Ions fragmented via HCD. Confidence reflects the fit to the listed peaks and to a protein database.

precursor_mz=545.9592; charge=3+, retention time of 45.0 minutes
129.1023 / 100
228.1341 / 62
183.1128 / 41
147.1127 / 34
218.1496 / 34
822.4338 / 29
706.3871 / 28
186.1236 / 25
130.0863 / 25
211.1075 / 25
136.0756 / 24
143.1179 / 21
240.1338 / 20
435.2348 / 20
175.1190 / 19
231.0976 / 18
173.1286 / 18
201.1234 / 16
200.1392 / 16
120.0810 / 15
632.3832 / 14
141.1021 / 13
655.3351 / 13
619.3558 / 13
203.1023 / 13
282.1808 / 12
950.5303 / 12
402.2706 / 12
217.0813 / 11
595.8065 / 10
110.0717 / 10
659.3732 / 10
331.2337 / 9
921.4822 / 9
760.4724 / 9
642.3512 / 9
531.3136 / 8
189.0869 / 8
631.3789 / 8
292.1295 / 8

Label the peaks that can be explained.
147.1127 y(1); 218.1496 y(2); 331.2337 y(3); 402.2706 y(4); 531.3136 y(5); 659.3732 y(6); 822.4338 y(7); 950.5303 y(8); 655.3351 y(11)++; 228.1341 b(2); 129.1023 y(1)-H2O; 130.0863 y(1)-NH3; 201.1234 y(2)-NH3; 642.3512 y(6)-NH3; 595.8065 y(10)-H2O++; 211.1075 b(2)-NH3; 200.1392 a(2); 203.1023 internal-TE-CO; 231.0976 internal-TE; 292.1295 internal-YQ; 136.0756 imm Y

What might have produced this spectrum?
LNVTEEKYQEALAK
P(correct): 99%

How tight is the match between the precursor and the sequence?
The expected m/z is 545.9578, making the error +2.6 ppm.

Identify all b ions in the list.
b2.

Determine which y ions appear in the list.
y1, y2, y3, y4, y5, y6, y7, y8 and y11.

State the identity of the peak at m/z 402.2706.
The peak at m/z 402.2706 is y(4): the last 4 residues (ALAK), charge 1+.